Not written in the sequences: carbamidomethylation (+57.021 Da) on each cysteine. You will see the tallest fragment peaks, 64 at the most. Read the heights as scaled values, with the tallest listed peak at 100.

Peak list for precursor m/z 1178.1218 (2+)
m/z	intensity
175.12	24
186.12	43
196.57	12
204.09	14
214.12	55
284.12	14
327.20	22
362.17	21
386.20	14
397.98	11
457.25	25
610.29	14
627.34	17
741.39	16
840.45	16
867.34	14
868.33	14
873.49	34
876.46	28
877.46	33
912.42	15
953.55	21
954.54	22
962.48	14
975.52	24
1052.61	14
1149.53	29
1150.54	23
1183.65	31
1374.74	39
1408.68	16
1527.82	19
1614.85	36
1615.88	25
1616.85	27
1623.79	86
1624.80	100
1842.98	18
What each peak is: y3 at 457.25, y5 at 627.34, y6 at 741.39, y7 at 840.45, y8 at 953.55, y9 at 1052.61, y10 at 1183.65, y14 at 1527.82, y15 at 1614.85, b2 at 214.12, b3 at 327.20, b7-NH3 at 610.29, a2 at 186.12
Top hit: NVIGEGGISSSAVMVLVNAVYFK isolated at M+1
Conf.: 99%
Mods: none
Formula: C106H172N26O32S
Theoretical neutral mass: 2353.2352 Da
Share of listed intensity explained: 33%
Taxon: Homo sapiens

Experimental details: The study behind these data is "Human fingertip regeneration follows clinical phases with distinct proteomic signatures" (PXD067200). organism=Homo sapiens. Digestion: trypsin. MS/MS acquired on Q Exactive HF.